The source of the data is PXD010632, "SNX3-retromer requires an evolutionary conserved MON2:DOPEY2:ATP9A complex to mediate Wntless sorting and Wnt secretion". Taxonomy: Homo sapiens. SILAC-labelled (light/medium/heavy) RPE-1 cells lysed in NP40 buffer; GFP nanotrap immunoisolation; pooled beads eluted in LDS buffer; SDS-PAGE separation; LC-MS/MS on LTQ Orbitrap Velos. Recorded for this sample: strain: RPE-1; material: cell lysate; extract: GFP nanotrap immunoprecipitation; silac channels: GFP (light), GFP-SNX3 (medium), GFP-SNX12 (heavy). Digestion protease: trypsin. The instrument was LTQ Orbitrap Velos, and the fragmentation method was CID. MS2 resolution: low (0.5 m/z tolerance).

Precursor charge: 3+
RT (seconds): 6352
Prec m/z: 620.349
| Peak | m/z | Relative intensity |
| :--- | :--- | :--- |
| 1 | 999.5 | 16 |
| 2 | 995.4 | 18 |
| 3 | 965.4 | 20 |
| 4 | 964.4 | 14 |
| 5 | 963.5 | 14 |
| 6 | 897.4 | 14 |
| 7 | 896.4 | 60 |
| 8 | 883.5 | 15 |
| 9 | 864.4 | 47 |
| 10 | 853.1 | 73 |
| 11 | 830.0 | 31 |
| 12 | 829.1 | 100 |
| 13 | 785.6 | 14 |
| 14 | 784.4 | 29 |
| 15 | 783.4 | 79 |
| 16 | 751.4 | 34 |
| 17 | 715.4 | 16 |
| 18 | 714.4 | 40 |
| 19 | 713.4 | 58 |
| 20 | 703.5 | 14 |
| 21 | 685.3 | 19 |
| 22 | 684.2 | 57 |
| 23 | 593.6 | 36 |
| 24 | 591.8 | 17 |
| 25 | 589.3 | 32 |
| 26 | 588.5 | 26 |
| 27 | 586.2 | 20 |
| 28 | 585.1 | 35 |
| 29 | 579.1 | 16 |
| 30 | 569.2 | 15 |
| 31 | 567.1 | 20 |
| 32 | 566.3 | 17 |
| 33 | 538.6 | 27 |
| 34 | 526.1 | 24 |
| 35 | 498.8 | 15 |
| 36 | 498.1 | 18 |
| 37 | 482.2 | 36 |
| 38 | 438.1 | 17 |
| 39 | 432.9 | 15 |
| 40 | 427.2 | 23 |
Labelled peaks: 432.9 b8 2+ | 482.2 b9 2+ | 498.1 y8 2+ | 566.3 b5 | 569.2 y4 | 588.5 b11 2+ | 684.2 y5 | 685.3 y5 13C | 703.5 b13 2+ | 751.4 b7 | 783.4 y6 | 784.4 y6 13C | 853.1 b15 2+ | 864.4 b8 | 896.4 y7 | 897.4 y7 13C | 963.5 b9 | 995.4 y8
Assignment: K(+8)VQSDGQIVLVDDWIK(+8)
Conf.: 0.99
Theoretical neutral mass: 1858.0171 Da | Matched intensity: 49% | Cleavages seen: 9 of 15 | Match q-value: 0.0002 | Protein match: ATP-dependent RNA helicase A (DHX9, Q08211) | Residues: 1074-1089 | Residues whose order the peaks leave open: K1-D5, G6-Q7, W14-I15